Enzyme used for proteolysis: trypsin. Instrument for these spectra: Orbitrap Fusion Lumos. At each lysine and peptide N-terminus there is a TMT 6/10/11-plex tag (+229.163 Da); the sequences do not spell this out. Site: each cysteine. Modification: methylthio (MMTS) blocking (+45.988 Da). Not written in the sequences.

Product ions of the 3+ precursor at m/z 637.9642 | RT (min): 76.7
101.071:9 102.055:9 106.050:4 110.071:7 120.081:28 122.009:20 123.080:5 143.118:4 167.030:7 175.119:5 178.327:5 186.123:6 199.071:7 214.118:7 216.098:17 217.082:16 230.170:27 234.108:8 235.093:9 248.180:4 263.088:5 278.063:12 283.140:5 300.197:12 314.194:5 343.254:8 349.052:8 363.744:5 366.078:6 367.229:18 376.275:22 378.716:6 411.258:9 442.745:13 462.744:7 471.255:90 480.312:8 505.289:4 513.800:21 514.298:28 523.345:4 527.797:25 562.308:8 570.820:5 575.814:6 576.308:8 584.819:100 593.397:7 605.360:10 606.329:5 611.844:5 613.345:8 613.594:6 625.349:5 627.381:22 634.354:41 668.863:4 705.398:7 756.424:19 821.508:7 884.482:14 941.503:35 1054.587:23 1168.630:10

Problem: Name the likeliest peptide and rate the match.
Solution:
* HFIEQGINVCLCQS (very strong, 99%)

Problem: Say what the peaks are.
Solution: y(1) (106.05), y(2) (234.11), b(1) (367.23), b(2) (514.30), b(3) (627.38), b(3)²⁺ (314.19), b(4) (756.42), b(4)²⁺ (378.72), b(5) (884.48), b(5)²⁺ (442.75), b(6) (941.50), b(6)²⁺ (471.26), b(7) (1054.59), b(7)²⁺ (527.80), b(8) (1168.63), b(8)²⁺ (584.82), b(9)²⁺ (634.35), y(2)-H2O (216.10), y(2)-NH3 (217.08), y(3)-NH3 (366.08), b(6)-NH3²⁺ (462.74), b(8)-H2O²⁺ (575.81), b(8)-NH3²⁺ (576.31), b(9)-H2O²⁺ (625.35), int(NV-CO) (186.12), int(NV) (214.12), int(CL-CO) (235.09), int(CL) (263.09), int(CQ) (278.06), immonium Q (101.07), immonium E (102.06), immonium H (110.07), immonium F (120.08), whole tag (230.17)

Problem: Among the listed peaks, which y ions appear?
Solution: y1 and y2.